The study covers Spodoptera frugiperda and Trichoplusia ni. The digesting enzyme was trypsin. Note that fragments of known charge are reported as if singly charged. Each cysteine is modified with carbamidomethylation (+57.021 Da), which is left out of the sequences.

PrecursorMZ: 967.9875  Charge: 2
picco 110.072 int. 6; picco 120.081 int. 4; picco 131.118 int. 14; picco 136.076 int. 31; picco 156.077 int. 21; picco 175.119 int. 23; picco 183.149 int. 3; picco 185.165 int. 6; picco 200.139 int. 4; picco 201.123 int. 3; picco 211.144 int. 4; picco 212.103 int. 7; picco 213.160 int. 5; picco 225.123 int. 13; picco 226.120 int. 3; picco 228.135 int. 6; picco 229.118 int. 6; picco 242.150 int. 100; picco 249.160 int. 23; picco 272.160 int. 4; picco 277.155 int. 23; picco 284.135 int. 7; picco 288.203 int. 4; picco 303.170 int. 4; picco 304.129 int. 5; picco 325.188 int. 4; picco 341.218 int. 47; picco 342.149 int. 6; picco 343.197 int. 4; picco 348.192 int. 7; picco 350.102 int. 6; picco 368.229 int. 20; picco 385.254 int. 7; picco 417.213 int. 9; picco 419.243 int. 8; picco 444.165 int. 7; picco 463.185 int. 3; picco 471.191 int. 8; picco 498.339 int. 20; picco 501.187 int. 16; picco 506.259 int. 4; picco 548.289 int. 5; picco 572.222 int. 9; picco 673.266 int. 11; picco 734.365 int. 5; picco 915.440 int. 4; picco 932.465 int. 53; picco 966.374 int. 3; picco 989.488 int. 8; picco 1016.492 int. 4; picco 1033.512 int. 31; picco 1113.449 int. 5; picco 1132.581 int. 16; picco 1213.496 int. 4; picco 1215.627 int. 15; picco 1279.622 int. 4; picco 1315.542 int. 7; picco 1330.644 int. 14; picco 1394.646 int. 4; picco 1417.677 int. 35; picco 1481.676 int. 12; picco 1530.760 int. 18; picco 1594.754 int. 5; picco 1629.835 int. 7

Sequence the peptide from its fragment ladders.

Precursor (2+) at m/z 967.9875: neutral mass 1933.960 Da.

Reading the y ions from the C-terminus, with water plus a proton (19.018) as the start:
y1 175.119: +156.101 = R
y2 288.203: +113.084 = L/I
y3 419.243: +131.040 = M
y4 548.289: +129.046 = E
y5 734.365: +186.076 = W
y7 932.465: +198.100 = a mass that would fit P + T
y8 1033.512: +101.047 = T
y9 1132.581: +99.069 = V
y10 1279.622: +147.041 = M(+15.99)
y11 1394.646: +115.024 = D
y12 1481.676: +87.030 = S
y13 1594.754: +113.078 = L/I
Difference between MH+ and the last y ion: 340.21 = a gap of unknown composition

Stepping through the b ions from the N-terminus, beginning from a proton (1.007):
b2 242.150: +241.143 = a mass that would fit L/I + Q
b3 341.218: +99.068 = V

From these steps alone: <241.143>VLSDM[Oxidation]VT<198.100>WEMLR. Read L as L or I.

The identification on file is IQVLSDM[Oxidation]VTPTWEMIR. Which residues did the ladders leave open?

- IQ: calculated 241.143, observed 241.143
- PT: calculated 198.100, observed 198.100
The peptide's calculated mass is 1933.964 Da.

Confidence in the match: very high, 99%
Peak annotations:
- b2, 242.150
- y7, 932.465
- b3, 341.218
- y12-CH4SO, 1417.677
- y8, 1033.512
- y1, 175.119
- y13-CH4SO, 1530.760
- y9, 1132.581
- y11-CH4SO, 1330.644
- b2-NH3, 225.123
- y12, 1481.676
- y3, 419.243
- y14-CH4SO, 1629.835
- int. SDM[Oxidation], 350.102
- int. QV, 228.135
- int. VL-CO, 185.165
- y4, 548.289
- y13, 1594.754
- int. VL, 213.160
- y5, 734.365
- y11, 1394.646
- y10, 1279.622
- y2, 288.203
- int. QV-CO, 200.139
- y8-NH3, 1016.492
- y7-NH3, 915.440
- int. LS, 201.123
- int. LSDM[Oxidation], 463.185